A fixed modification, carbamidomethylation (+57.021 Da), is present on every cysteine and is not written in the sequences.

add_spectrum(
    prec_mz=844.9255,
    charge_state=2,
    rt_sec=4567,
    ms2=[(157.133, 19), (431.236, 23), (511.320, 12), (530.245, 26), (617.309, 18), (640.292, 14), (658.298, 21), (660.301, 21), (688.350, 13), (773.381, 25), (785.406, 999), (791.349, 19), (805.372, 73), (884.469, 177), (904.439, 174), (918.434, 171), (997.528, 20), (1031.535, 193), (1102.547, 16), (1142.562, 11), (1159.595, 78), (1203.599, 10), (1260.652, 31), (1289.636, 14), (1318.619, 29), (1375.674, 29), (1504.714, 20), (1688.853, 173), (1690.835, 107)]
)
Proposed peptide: AIEDTQFVPAWGQAR
Confidence: 99%
PTMs: none
Molecular formula: C76H113N21O23
Calculated monoisotopic mass: 1687.8318 Da
Error: +2.7 ppm
Share of listed intensity explained: 76%
Bonds covered: 10 of 14
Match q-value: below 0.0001
Protein: Isoleucine--tRNA ligase (ileS, C3KDX4)
Location: 440-454
Organism: Pseudomonas fluorescens
Precursor neutral mass: 1687.836 Da
Residues the ladder does not order: A1-I2, G12-R15
Annotated peaks: 431.236 -> y4, 617.309 -> y5, 688.350 -> y6, 785.406 -> y7, 884.469 -> y8, 1031.535 -> y9, 1159.595 -> y10, 1260.652 -> y11, 1375.674 -> y12, 1504.714 -> y13, 530.245 -> b5, 658.298 -> b6, 805.372 -> b7, 904.439 -> b8, 1142.562 -> y10-17, 640.292 -> b6-18, 157.133 -> a2
Another precursor seems to contribute: GMAIDTALPSGEEFPR [z=2] - 660.301 -> b7, 773.381 -> b8, 918.434 -> y8, 1102.547 -> y10, 1203.599 -> y11, 1318.619 -> y12

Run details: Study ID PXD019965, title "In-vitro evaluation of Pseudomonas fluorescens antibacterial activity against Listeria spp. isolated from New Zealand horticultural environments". This sample is of Pseudomonas fluorescens origin. The sample: material: cells; medium: BHI broth; time: 24 h growth; extract: whole-cell lysate, tryptic digest. Proteolytic enzyme: trypsin. The peptides were measured on TripleTOF 6600.